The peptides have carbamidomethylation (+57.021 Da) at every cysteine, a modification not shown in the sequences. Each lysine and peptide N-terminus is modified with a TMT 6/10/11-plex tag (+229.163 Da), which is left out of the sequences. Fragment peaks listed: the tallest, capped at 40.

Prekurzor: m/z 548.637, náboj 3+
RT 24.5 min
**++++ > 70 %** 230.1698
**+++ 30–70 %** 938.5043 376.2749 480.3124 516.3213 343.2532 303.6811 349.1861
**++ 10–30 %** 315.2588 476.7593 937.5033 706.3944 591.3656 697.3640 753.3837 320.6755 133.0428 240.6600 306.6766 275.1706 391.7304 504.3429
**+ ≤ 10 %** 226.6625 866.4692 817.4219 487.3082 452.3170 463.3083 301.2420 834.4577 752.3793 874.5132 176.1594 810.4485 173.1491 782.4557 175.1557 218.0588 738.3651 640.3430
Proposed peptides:
- IHCGLQDSQK (prob. 0.99)
Chemical formula: C64[13C]8H120N18[15N]2O21S; Theoretical neutral mass: 1642.8867 Da; Bonds covered: 8 of 9; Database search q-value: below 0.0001; Protein: DNA polymerase epsilon catalytic subunit A (POLE, Q07864); Species: Homo sapiens
What each peak is:
imm C(cam) 133.0428
int(CG) 218.0588
whole tag 230.1698
b2++ 240.6600
a1 315.2588
b3++ 320.6755
b1 343.2532
b4++ 349.1861
y1 376.2749
a2 452.3170
b2 480.3124
y2-NH3 487.3082
y3 591.3656
b3 640.3430
b4 697.3640
y4 706.3944
a5 782.4557
b5 810.4485
y5-NH3 817.4219
y5 834.4577
b6 938.5043

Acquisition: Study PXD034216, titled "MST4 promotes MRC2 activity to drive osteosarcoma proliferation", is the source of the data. Taxonomy: Homo sapiens. The sample: strain: SaOS-2; material: osteosarcoma cells; tmt mix: MST4 overexpression and empty vector control, three replicates each. The digestion used trypsin. Peptides were fragmented with HCD and the spectra were recorded on Orbitrap Fusion.